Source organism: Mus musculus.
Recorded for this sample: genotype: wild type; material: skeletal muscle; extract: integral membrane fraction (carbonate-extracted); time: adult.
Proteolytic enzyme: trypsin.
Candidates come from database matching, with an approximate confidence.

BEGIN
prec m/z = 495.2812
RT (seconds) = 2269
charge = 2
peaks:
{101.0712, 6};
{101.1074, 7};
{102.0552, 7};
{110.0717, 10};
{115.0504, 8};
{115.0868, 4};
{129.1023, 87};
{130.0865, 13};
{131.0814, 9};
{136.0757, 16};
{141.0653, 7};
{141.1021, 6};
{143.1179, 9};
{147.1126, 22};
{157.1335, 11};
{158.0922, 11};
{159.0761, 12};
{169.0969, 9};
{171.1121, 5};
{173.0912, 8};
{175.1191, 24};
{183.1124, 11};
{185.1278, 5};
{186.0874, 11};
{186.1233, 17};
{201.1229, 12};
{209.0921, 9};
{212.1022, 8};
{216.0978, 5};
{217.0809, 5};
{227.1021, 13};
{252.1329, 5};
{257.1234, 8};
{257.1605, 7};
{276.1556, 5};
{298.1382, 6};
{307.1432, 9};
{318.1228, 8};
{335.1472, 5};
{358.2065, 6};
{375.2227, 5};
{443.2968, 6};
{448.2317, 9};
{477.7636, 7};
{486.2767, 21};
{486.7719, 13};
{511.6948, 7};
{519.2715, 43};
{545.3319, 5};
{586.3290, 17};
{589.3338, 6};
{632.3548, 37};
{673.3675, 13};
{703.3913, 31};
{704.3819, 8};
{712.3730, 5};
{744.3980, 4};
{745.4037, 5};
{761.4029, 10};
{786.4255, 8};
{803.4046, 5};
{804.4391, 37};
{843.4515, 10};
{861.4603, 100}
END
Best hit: KGTAIAIC(+57.02)R
Conf.: 0.99
Formula: C41H76N14O12S
Calculated monoisotopic mass: 988.5488 Da
Mass error: -0.9 ppm
Explained intensity: 52%
Bond coverage: 8 of 8
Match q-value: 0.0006
Protein: Sarcoplasmic/endoplasmic reticulum calcium ATPase 1 (Atp2a1, Q8R429)
Termini: one end was not made by the enzyme
Peak assignments: [(101.1074, "a1"), (131.0814, "int. GT-CO"), (141.0653, "int. GT-H2O"), (157.1335, "int. AI-CO"), (158.0922, "y1-NH3"), (159.0761, "int. GT"), (169.0969, "b2-NH3"), (173.0912, "int. TA"), (175.1191, "y1"), (185.1278, "int. AI"), (186.1233, "b2"), (318.1228, "y2-NH3"), (335.1472, "y2"), (358.2065, "b4"), (448.2317, "y3"), (486.2767, "p-H2O(2+)"), (486.7719, "p-NH3(2+)"), (519.2715, "y4"), (632.3548, "y5"), (703.3913, "y6"), (786.4255, "y7-H2O"), (804.4391, "y7"), (843.4515, "y8-H2O"), (861.4603, "y8")]